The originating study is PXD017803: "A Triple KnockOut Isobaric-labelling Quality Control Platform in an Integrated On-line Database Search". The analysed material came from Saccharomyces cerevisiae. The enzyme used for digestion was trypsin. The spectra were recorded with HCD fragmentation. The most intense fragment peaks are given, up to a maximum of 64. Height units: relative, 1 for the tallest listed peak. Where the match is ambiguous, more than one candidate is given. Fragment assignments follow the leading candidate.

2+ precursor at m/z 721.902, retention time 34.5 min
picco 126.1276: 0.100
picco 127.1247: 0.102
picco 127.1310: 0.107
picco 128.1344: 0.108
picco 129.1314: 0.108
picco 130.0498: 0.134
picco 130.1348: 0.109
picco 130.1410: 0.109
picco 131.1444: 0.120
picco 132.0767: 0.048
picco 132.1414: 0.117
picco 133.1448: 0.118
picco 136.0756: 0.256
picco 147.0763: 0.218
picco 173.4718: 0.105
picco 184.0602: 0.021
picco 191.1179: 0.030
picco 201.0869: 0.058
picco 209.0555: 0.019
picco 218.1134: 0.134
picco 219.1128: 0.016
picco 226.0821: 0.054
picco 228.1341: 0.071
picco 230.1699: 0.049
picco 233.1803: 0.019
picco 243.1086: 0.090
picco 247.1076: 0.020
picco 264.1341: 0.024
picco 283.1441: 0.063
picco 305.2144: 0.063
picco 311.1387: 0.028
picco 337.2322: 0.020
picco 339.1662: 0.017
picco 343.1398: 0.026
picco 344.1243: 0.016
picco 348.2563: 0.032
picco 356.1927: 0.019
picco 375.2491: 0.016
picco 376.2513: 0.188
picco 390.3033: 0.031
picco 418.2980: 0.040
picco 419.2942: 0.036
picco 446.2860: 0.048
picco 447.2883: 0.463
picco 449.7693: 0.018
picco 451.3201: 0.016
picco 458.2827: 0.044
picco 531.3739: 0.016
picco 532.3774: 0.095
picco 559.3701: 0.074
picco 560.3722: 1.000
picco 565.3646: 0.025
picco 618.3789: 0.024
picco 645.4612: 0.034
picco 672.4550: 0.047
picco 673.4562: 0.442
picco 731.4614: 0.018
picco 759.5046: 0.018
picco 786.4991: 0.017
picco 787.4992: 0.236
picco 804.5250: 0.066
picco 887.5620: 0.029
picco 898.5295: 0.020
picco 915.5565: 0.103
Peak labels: 147.0763 [y1 +Q]; 218.1134 [y2 +A]; 376.2513 [b1 +[+304.2054]-A]; 447.2883 [b2 +A]; 560.3722 [b3 +L]; 673.4562 [b4 +L]; 787.4992 [b5 +N]; 915.5565 [b6 +Q]; 130.0498 [y1-NH3]; 201.0869 [y2-NH3]; 898.5295 [b6-NH3]; 348.2563 [a1]; 419.2942 [a2]; 532.3774 [a3]; 645.4612 [a4]; 759.5046 [a5]; 887.5620 [a6]; 191.1179 [internal-FA-CO]; 219.1128 [internal-FA]; 228.1341 [internal-LN]; 243.1086 [internal-NQ]; 283.1441 [internal-YF-CO]; 311.1387 [internal-YF]; 356.1927 [internal-LNQ]; 136.0756 [Y immonium]; 305.2144 [intact tag]
Ranked matches:
#1 [+304.2054]-AALLNQYFAQ, 99%
PTMs: an iTRAQ 8-plex tag on the N-terminus | Formula: C60[13C]7H103N16[15N]O18 | Monoisotopic mass: 1441.7872 Da | Bond coverage: 8 of 9 | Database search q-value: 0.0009 | Source protein: Glutamate--tRNA ligase, cytoplasmic (GUS1, P46655) | Position in protein: 221-230 | Protein's organism: Saccharomyces cerevisiae | Measured neutral mass: 1441.789 Da | Order not fixed by the main ion series: Y7-F8